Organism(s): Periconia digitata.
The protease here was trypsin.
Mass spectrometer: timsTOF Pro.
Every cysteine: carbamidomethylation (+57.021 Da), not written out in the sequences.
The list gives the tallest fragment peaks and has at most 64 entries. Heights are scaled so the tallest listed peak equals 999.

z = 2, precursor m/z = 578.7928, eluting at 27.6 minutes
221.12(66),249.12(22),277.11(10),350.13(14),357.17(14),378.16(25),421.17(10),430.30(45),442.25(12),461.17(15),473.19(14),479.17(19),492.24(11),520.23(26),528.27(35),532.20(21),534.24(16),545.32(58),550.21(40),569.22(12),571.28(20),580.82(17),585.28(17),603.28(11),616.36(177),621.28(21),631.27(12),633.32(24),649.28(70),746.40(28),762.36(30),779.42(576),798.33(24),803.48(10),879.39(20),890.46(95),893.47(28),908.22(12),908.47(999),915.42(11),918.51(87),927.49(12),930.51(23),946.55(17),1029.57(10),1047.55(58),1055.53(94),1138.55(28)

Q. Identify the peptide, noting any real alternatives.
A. TFEYADAVIK [secure]

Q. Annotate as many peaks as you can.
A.
m/z 430.30: y4
m/z 545.32: y5
m/z 616.36: y6
m/z 779.42: y7
m/z 908.47: y8
m/z 1055.53: y9
m/z 528.27: y9²⁺
m/z 249.12: b2
m/z 378.16: b3
m/z 798.33: b7
m/z 890.46: y8-H2O
m/z 221.12: a2
m/z 277.11: int. FE
m/z 350.13: int. YAD
m/z 357.17: int. ADAV
m/z 421.17: int. YADA
m/z 479.17: int. EYAD

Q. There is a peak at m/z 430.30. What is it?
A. m/z 430.30 is y4: the last 4 residues (AVIK), charge 1+.